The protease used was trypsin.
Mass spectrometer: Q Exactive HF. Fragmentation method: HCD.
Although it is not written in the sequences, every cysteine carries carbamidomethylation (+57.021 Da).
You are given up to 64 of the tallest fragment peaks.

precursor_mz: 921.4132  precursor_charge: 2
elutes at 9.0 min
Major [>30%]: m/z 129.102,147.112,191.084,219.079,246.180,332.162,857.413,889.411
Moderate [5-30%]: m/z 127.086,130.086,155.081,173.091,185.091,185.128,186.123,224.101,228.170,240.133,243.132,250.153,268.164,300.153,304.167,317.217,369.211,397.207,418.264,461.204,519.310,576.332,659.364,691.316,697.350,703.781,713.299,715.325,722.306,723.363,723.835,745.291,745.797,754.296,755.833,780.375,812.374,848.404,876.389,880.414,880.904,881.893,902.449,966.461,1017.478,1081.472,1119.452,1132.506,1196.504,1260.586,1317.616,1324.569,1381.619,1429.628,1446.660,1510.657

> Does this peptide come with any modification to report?
Yes. Mods: oxidation on M1 and oxidation on M11.

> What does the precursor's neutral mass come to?
Multiplying (m/z − 1.00728) by 2 gives a neutral mass of 1840.812 Da.

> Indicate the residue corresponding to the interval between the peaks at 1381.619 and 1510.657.
The spacing comes out at 129.038. That corresponds to glutamate (E), residue mass 129.043.

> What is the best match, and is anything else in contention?
  M(+15.99)ALEGKDDNEM(+15.99)GTTAVK | 99%

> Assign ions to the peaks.
y1-H2O	129.102
y1-NH3	130.086
y1	147.112
b2-CH4SO	155.081
int(TA)	173.091
int(AL)	185.128
int(GK)	186.123
a2	191.084
b2	219.079
y2-H2O	228.170
int(LE)	243.132
y2	246.180
b3-CH4SO	268.164
int(LEG)	300.153
a3	304.167
y3	317.217
b3	332.162
b4-CH4SO	397.207
y4	418.264
b4	461.204
y5	519.310
y6	576.332
y13^2	691.316
b7-CH4SO	697.350
b13-H2O^2	703.781
y7	723.363
y14-CH4SO^2	723.835
b14-H2O^2	754.296
y14^2	755.833
y15-CH4SO^2	780.375
y15^2	812.374
precursor-CH4SO^2	889.411
y9-CH4SO	902.449
y10-CH4SO	1017.478
y10	1081.472
b10	1119.452
y11-CH4SO	1132.506
y11	1196.504
y13-CH4SO	1317.616
y13	1381.619
y14-CH4SO	1446.660
y14	1510.657

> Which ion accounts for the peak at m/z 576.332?
The m/z 576.332 peak is y6, meaning the last 6 residues (GTTAVK), charge 1+.

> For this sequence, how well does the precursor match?
Theoretical m/z 921.4164; mass error -3.5 ppm.

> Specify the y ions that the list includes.
y1, y2, y3, y4, y5, y6, y7, y10, y11, y13, y14 and y15.

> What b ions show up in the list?
b2, b3, b4 and b10.